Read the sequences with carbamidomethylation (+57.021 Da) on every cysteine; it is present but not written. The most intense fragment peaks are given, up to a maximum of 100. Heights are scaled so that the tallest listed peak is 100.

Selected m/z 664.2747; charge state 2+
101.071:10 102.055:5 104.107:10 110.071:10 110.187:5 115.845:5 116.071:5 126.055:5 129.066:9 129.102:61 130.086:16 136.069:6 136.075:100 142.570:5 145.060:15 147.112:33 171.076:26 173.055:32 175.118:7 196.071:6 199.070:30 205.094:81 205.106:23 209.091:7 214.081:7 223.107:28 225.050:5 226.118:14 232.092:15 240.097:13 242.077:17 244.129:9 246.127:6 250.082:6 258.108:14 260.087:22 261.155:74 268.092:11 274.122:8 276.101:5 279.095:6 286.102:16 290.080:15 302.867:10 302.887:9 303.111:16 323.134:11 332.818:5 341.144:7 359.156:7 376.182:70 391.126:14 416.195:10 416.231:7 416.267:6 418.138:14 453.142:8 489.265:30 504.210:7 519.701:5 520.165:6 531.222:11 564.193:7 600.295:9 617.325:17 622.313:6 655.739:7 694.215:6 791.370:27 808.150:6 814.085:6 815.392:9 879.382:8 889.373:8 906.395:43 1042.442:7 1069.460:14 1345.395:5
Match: [Delta:H(2)C(2)]-DGSYDM[Oxidation]QIDNK, 85% or something unlisted, 15%
Mods: an acetaldehyde adduct on the N-terminus and oxidation on M6
Calculated mass: 1326.5398 Da
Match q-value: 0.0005
Source protein: Methylcrotonoyl-CoA carboxylase subunit alpha, mitochondrial (Mccc1, Q99MR8)
Protein's organism: Mus musculus
Fragment assignments: 136.075 [Y immonium], 261.155 [y2], 376.182 [y3], 129.102 [y1-H2O], 147.112 [y1], 199.070 [b2], 489.265 [y4], 171.076 [a2], 617.325 [y5], 130.086 [y1-NH3], 286.102 [b3], 258.108 [a3], 391.126 [DM[Oxidation]Q internal], 268.092 [b3-H2O], 101.071 [Q immonium], 244.129 [y2-NH3], 815.392 [y7-CH4SO], 600.295 [y5-NH3], 879.382 [y7], 1042.442 [y8], 564.193 [b5], 359.156 [y3-NH3], 504.210 [DM[Oxidation]QI internal]

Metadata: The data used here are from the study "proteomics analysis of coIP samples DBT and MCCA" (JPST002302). Organism: Mus musculus. Conditions of this sample: treatment: anti-MCCA antibody pull-down. Peptides were produced with trypsin as the protease. Run on Q Exactive, fragmented with HCD.